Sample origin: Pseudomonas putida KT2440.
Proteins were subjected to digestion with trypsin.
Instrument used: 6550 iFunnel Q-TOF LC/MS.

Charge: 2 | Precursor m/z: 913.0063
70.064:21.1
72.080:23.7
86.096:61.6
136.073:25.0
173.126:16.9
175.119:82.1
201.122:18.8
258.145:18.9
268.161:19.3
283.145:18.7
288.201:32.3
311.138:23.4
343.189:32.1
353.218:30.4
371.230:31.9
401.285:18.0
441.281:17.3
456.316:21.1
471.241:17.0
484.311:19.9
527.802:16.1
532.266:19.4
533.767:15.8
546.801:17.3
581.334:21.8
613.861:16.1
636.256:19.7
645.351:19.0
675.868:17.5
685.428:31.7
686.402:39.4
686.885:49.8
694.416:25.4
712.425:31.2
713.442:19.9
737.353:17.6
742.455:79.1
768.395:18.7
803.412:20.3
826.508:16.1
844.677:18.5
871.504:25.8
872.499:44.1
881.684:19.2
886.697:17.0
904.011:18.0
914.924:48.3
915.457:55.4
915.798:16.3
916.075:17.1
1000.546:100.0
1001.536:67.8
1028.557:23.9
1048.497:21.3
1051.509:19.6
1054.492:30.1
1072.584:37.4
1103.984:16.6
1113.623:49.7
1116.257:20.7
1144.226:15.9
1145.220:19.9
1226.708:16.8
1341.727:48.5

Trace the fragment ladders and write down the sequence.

For the precursor at m/z 913.0063 in charge state 2+, the neutral mass is 1823.998 Da.

y series (read from the C-terminus; start 19.018, water plus a proton):
y1 175.119: +156.101 = R
y2 288.201: +113.082 = L/I
y3 401.285: +113.084 = L/I
y? 685.428: +284.143 = a gap (could be F + H, or Q + R, in either order)
y? 742.455: +57.027 = G
y? 871.504: +129.049 = E
y? 1000.546: +129.042 = E
y? 1113.623: +113.077 = L/I
y? 1226.708: +113.085 = L/I
y? 1341.727: +115.019 = D
Last y ion to whole peptide (MH+): 483.28 = a gap, left open

b ions read from the N-terminal end; the starting point is a proton (1.007):
b? 258.145: +257.138 = a gap (could be E + K, or R + T, in either order)
b? 371.230: +113.085 = L/I
b? 484.311: +113.081 = L/I
b? 712.425: +228.114 = a gap (could be D + L/I, or E + V, in either order)

Sequence with mass gaps: [gap 257.138]LLDLLEEG[gap 284.143]LLR. Leu and Ile weigh the same, so both are written L.

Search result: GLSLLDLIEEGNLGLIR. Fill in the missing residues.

257.138 = GLS (calculated 257.138)
284.143 = NLG (calculated 284.148)
Its calculated mass is 1824.036 Da, and the precursor gives 1823.998.

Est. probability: 0.90
Annotation: 86.096 L/I immonium; 173.126 LS-CO internal; 175.119 y1; 201.122 LS internal; 258.145 b3; 288.201 y2; 353.218 b4-H2O; 371.230 b4; 401.285 y3; 441.281 y4-NH3; 456.316 a5; 471.241 DLIE internal; 484.311 b5; 581.334 b6-H2O; 613.861 y11^2; 685.428 y6; 694.416 b7-H2O; 712.425 b7; 742.455 y7; 871.504 y8; 904.011 precursor-H2O^2; 1000.546 y9; 1113.623 y10; 1226.708 y11; 1341.727 y12